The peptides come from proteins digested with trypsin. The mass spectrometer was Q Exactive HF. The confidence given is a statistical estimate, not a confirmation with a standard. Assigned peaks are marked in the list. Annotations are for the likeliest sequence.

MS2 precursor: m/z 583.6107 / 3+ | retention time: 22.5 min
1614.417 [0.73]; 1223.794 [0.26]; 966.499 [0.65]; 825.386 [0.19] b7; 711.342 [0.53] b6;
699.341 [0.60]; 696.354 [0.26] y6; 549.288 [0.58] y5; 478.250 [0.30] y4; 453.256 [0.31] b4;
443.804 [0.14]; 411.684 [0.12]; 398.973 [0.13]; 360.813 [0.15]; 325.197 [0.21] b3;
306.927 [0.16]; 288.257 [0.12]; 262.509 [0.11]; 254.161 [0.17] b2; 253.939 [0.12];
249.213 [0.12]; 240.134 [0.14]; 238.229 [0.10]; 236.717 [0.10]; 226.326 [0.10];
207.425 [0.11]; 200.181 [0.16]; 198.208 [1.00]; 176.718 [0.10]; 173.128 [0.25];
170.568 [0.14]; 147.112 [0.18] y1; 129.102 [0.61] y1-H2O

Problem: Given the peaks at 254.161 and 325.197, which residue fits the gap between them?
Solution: Here the gap is 71.036, a match for alanine (A) with its residue mass of 71.037.

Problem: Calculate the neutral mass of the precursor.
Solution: Mass (neutral) 1747.810 Da, computed as (m/z − 1.00728) × 3.

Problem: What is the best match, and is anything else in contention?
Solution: RPAQEENNNFATTEK
Probability: 99%
Runners-up: none in contention